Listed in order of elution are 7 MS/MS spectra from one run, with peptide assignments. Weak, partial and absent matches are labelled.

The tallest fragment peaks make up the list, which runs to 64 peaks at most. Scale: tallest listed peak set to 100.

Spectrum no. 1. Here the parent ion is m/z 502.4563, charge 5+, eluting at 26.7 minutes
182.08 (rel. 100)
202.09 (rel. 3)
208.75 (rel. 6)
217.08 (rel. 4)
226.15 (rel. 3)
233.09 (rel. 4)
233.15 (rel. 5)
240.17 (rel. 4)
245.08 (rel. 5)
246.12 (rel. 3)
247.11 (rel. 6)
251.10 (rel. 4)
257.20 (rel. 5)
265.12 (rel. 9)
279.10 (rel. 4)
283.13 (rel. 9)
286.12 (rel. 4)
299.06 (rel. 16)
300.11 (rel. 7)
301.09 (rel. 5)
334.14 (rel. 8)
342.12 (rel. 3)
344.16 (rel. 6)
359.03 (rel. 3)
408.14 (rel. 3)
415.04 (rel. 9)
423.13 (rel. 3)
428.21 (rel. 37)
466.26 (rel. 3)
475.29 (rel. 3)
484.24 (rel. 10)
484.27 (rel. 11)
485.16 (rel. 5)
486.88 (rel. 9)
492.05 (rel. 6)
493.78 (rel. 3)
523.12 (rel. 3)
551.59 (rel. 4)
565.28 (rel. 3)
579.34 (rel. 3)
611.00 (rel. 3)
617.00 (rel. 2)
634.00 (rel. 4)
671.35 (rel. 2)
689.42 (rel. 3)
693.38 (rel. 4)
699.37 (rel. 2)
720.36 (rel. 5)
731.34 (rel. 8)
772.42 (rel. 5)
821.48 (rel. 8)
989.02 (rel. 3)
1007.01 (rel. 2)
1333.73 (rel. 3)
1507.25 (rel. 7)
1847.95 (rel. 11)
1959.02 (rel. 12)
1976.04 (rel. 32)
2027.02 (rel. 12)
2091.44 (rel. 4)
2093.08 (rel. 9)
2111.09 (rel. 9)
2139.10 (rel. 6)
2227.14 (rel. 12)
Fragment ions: 182.08: y1 | 1976.04: b16 | 1959.02: b16-17 | 265.12: y2-18 | 283.13: y2 | 821.48: b7 | 2139.10: b17 | 257.20: b2 | 240.17: b2-17 | 693.38: b6 | 475.29: b8(2+) | 579.34: b5 | 408.14: internal EYD
Candidate sequences:
1. KKGQHNKKFKSKEYDEYSTY - good, 90%
Calculated mass: 2507.2445 Da
Protein's organism: Homo sapiens
Precursor neutral mass: 2507.245 Da

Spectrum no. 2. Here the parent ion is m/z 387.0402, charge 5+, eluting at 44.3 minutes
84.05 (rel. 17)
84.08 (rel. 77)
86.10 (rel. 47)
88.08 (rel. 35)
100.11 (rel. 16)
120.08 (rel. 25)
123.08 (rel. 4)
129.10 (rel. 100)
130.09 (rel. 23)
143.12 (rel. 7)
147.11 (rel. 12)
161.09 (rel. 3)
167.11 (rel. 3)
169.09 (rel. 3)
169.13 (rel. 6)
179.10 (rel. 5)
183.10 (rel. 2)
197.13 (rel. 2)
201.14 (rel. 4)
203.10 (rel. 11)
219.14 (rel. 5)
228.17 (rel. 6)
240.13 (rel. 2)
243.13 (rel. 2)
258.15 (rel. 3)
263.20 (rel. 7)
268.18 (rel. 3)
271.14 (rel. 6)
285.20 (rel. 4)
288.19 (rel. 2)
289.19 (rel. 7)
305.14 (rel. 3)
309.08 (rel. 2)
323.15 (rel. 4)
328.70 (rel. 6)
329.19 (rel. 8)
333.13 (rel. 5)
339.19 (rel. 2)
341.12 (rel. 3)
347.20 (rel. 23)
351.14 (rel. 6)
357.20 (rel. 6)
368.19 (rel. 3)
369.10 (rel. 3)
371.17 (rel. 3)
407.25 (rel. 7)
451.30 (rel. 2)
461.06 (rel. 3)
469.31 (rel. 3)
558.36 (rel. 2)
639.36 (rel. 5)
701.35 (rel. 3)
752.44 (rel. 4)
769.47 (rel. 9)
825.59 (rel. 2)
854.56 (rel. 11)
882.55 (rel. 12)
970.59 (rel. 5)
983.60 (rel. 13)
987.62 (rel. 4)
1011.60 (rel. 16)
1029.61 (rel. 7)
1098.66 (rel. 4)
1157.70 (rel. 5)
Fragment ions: nothing assigned
Candidate sequences: none found
Precursor neutral mass: 1930.165 Da

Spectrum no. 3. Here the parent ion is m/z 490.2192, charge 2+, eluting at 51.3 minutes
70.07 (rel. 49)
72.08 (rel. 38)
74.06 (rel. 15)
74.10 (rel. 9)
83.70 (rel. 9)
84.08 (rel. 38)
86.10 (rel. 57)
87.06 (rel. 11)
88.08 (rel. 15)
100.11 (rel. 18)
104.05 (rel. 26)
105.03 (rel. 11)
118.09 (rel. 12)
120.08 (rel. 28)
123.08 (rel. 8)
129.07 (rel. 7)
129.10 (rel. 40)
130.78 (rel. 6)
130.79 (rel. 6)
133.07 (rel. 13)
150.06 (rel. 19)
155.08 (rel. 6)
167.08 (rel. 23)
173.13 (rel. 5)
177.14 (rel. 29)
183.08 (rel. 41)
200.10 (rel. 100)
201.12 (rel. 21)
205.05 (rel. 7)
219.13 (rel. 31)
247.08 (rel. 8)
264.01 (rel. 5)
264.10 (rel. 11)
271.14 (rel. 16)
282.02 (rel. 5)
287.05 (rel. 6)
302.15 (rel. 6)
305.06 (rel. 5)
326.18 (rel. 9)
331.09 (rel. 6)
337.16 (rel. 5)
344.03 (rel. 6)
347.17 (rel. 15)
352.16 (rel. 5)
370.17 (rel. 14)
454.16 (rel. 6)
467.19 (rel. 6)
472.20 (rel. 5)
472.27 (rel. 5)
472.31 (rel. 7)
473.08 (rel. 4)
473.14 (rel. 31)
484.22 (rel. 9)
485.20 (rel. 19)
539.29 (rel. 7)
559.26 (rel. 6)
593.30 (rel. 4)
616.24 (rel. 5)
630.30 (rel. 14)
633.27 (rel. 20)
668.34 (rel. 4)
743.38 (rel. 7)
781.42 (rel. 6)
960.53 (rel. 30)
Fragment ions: 200.10: b2 | 70.07: Imm-P | 183.08: b2-17 | 120.08: Imm-F | 104.05: Imm-M | 633.27: y6 | 150.06: y1 | 347.17: b3 | 370.17: internal PGSQ | 87.06: Imm-N | 264.10: y2 | 484.22: b5-17 | 247.08: y2-17 | 302.15: internal FPG | 616.24: y6-17
Candidate sequences:
1. AQFPGSQNM - firm, 99%
Calculated mass: 978.4229 Da
Protein's organism: Homo sapiens
Precursor neutral mass: 978.424 Da

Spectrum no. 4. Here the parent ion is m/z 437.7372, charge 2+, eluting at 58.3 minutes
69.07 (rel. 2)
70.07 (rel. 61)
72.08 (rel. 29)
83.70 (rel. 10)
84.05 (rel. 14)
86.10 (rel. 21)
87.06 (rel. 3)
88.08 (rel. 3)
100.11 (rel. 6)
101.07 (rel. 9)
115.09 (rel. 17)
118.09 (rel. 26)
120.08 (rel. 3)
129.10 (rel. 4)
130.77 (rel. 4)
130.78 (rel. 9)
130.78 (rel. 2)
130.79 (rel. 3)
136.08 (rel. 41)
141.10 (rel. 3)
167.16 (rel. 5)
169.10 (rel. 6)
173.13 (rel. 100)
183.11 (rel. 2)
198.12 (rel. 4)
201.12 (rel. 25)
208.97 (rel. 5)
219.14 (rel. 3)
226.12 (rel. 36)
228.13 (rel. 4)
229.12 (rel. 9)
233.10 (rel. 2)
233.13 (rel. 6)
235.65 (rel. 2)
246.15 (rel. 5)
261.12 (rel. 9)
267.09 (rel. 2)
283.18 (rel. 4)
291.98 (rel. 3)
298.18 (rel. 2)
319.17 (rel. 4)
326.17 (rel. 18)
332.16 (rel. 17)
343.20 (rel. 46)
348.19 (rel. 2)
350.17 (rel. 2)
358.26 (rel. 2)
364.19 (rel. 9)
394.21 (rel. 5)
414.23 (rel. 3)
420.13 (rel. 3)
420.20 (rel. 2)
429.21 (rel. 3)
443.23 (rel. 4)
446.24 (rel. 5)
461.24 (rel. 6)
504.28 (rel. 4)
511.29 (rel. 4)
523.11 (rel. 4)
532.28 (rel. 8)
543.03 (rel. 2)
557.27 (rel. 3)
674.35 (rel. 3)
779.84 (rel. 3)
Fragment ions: 173.13: a2 | 70.07: Imm-P | 343.20: y3 | 136.08: Imm-Y | 226.12: internal PQ | 72.08: Imm-V | 118.09: y1 | 201.12: b2 | 86.10: Imm-L/I | 326.17: y3-17 | 332.16: internal YPA | 84.05: Imm-Q-17 | 364.19: b3 | 261.12: internal YP | 229.12: y2-17 | 101.07: Imm-Q | 532.28: b5 | 169.10: internal PA | 233.13: internal YP-28 | 461.24: b4 | 394.21: internal PAPQ | 246.15: y2 | 443.23: b4-18 | 504.28: a5 | 228.13: y2-18 | 198.12: internal PQ-28 | 511.29: y5 | 429.21: internal YPAP | 674.35: y6 | 141.10: internal PA-28 | 414.23: y4 | 183.11: b2-18
Candidate sequences:
1. SIYPAPQV - firm, 99%
Calculated mass: 873.4596 Da
Precursor neutral mass: 873.460 Da

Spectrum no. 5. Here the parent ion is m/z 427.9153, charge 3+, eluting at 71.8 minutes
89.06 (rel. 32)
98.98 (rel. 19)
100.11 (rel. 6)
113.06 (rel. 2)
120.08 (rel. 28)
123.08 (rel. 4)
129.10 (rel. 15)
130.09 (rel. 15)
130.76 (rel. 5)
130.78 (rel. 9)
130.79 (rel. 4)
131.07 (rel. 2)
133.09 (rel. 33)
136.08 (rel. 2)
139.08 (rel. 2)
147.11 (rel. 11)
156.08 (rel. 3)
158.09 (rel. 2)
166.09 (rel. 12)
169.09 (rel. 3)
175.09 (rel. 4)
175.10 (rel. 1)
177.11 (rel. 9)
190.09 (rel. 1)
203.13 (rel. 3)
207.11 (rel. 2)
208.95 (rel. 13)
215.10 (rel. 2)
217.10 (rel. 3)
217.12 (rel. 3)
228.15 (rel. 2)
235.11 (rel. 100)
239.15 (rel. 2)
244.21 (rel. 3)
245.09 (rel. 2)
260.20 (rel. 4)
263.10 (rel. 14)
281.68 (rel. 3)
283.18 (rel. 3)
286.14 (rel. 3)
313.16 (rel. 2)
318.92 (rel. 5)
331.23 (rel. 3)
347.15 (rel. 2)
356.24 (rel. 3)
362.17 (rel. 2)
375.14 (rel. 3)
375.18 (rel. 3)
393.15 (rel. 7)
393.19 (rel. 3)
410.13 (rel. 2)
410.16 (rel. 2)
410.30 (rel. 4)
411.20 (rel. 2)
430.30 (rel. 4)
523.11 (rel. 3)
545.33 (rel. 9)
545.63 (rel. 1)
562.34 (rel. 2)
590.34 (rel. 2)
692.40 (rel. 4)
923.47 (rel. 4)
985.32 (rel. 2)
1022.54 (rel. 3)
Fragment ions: 120.08: Imm-F | 129.10: y1-18 | 130.09: y1-17 | 147.11: y1 | 545.33: y5 | 260.20: y2 | 692.40: y6 | 430.30: y4 | 356.24: b3 | 331.23: y3 | 1022.54: b9 | 590.34: b5 | 562.34: a5 | 228.15: b2
Candidate sequences:
1. RAKSFFDVALK - firm, 99%
Calculated mass: 1280.7241 Da
Protein's organism: Homo sapiens
Precursor neutral mass: 1280.724 Da

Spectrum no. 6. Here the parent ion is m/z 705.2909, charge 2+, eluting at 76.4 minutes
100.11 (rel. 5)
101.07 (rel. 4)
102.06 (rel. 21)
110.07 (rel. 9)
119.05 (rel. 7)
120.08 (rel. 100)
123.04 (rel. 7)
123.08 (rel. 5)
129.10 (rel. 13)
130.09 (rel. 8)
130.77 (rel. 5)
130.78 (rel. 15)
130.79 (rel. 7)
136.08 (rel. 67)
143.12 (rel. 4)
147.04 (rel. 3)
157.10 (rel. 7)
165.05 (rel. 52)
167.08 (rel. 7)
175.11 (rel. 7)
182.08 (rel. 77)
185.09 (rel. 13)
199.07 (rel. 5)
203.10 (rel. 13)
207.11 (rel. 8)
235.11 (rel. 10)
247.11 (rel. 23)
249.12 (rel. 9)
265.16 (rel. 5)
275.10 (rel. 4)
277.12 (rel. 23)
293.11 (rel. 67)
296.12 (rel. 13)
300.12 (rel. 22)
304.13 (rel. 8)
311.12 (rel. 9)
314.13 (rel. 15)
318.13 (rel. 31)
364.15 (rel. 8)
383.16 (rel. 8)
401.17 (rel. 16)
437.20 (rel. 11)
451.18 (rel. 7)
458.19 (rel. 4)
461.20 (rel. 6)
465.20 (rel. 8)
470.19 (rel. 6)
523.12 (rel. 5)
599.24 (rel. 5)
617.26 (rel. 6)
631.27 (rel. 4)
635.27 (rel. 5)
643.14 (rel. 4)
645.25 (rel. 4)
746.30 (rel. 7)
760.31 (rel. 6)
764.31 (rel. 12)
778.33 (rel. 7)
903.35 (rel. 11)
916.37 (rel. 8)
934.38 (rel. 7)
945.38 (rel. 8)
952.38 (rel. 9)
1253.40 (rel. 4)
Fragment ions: 120.08: Imm-F | 182.08: y1 | 136.08: Imm-Y | 293.11: y2-18 | 318.13: b3 | 277.12: internal FE | 300.12: b3-18 | 102.06: Imm-E | 401.17: internal PSES | 314.13: internal PSE | 296.12: internal PSE-18 | 185.09: b2-18 | 203.10: b2 | 437.20: a4 | 235.11: internal SF | 311.12: y2 | 249.12: internal FE-28 | 952.38: b9 | 945.38: y8 | 364.15: internal TDF | 207.11: internal SF-28 | 465.20: b4 | 451.18: internal ESSF | 934.38: b9-18 | 175.11: a2 | 778.33: b7 | 760.31: b7-18 | 461.20: internal TDFP | 635.27: internal PSESSF | 631.27: b6-18 | 458.19: y3
Candidate sequences:
1. TTDFPSESSFEY - firm, 99%
Calculated mass: 1408.5671 Da
Protein's organism: Homo sapiens
Precursor neutral mass: 1408.567 Da

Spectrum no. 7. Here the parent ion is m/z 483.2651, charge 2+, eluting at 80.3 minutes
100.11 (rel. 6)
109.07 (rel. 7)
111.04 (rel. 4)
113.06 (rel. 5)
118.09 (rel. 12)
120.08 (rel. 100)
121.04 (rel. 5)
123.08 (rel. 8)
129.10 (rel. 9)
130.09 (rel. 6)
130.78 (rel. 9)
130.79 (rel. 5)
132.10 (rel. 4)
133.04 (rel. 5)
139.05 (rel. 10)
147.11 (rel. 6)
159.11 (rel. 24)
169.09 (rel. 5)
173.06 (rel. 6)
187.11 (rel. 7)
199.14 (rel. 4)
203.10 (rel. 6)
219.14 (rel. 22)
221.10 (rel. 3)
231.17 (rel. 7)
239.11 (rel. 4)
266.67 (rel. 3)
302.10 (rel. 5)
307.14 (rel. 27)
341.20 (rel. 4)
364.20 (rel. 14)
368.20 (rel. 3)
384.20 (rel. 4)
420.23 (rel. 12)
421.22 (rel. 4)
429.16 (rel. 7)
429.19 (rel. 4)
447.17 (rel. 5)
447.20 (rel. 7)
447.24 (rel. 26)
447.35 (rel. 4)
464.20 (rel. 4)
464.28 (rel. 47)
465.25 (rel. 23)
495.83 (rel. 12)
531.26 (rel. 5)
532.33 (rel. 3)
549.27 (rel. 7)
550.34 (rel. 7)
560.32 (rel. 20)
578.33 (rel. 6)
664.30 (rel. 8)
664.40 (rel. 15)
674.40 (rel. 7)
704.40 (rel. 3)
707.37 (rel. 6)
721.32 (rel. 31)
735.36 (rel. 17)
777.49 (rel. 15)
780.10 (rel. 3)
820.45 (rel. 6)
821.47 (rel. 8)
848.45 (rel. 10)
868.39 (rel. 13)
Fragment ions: 120.08: Imm-F | 735.36: b7 | 118.09: y1 | 848.45: b8 | 821.47: y7 | 231.17: y2 | 674.40: y6 | 820.45: a8 | 707.37: a7
Candidate sequences:
1. GSFGRVMLV - firm, 98%
Calculated mass: 964.5164 Da
Precursor neutral mass: 964.516 Da

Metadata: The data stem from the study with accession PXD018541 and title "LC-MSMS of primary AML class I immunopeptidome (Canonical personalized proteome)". Species of origin: Homo sapiens. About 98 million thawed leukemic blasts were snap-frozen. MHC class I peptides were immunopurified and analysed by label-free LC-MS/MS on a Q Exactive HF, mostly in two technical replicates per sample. Experimental condition: material: leukemic blasts; clinical group: acute myeloid leukemia; extract: MHC class I peptides. The peptides went into the measurement without being digested by a protease. The peptides were measured on Q Exactive HF.